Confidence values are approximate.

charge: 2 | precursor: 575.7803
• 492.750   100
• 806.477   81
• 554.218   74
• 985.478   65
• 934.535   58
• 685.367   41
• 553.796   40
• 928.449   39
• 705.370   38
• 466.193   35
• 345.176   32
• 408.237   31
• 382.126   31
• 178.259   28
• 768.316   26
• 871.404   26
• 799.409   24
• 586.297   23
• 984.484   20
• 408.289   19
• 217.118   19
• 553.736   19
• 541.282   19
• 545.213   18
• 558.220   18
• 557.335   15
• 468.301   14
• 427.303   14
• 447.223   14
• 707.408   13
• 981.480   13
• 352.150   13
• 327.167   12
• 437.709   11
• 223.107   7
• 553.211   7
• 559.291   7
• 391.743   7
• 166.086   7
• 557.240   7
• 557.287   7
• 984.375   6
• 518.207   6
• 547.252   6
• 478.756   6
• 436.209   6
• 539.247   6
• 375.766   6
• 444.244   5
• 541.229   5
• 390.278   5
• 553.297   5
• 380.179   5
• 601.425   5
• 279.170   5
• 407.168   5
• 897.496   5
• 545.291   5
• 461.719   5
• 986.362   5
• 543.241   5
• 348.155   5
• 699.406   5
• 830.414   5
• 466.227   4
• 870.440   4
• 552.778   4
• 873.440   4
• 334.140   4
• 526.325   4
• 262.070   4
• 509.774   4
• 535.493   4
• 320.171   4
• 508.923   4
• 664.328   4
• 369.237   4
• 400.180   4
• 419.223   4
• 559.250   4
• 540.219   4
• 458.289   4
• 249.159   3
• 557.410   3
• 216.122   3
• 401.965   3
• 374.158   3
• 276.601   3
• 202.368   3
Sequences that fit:
  FPAGNVVNEGF | firm
Calculated monoisotopic mass: 1149.5455 Da | Mass error: +0.5 ppm | Cleavages seen: 6 of 10 | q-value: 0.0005 | From protein: Golgi-associated plant pathogenesis-related protein 1 (GLIPR2, Q9H4G4) | Protein positions: 134-144 | Organism: Homo sapiens | Order taken from the database: F1-N5
Fragment assignments:
166.09	y(1)
223.11	y(2)
334.14	y(3)-H2O
352.15	y(3)
400.18	int(VNEG)
466.19	y(4)
547.25	y(5)-H2O
586.30	b(6)
664.33	y(6)
685.37	b(7)
799.41	b(8)
928.45	b(9)
985.48	b(10)

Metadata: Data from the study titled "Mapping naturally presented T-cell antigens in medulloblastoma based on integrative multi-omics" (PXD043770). Material from Homo sapiens was analysed. Sample details: material: brain tumor tissue; clinical group: medulloblastoma; extract: HLA class I immunoprecipitation (W6/32). Enzyme field: none; sample not digested. Data were collected with CID fragmentation on Orbitrap Fusion Lumos.